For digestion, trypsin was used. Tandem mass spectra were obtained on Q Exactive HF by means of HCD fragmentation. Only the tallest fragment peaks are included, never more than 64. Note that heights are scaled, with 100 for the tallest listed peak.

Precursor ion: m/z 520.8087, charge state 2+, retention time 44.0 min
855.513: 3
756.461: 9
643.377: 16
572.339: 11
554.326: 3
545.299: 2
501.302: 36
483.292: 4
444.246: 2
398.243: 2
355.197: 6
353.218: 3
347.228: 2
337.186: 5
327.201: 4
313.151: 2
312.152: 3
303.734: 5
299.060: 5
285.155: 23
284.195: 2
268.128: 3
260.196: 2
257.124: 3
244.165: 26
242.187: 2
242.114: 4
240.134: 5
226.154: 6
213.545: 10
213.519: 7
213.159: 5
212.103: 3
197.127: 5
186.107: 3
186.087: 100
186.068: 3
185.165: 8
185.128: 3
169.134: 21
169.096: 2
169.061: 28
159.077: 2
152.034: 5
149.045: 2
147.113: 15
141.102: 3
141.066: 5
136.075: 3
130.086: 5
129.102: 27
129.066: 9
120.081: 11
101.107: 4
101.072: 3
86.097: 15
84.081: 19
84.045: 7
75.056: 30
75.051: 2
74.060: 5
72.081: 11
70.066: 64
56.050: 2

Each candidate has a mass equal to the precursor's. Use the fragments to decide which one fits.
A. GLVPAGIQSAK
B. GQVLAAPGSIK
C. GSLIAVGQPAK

Choice B, GQVLAAPGSIK. Matched b and y fragment ions: 1 for A, 10 for B and 1 for C.

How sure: firm
Explained peaks:
147.11: y1
260.20: y2
347.23: y3
501.30: y5
572.34: y6
643.38: y7
756.46: y8
186.09: b2
285.16: b3
398.24: b4
129.10: y1-H2O
130.09: y1-NH3
242.19: y2-H2O
483.29: y5-H2O
554.33: y6-H2O
169.06: b2-NH3
268.13: b3-NH3
141.10: int AP-CO
169.10: int AP
185.13: int LA
185.17: int VL-CO
213.16: int VL
240.13: int AAP
242.11: int PGS
284.20: int VLA
313.15: int APGS
353.22: int LAAP
355.20: int PGSI
70.07: imm P
72.08: imm V
84.05: imm Q-NH3
84.08: imm K-NH3
86.10: imm L/I
101.07: imm Q
101.11: imm K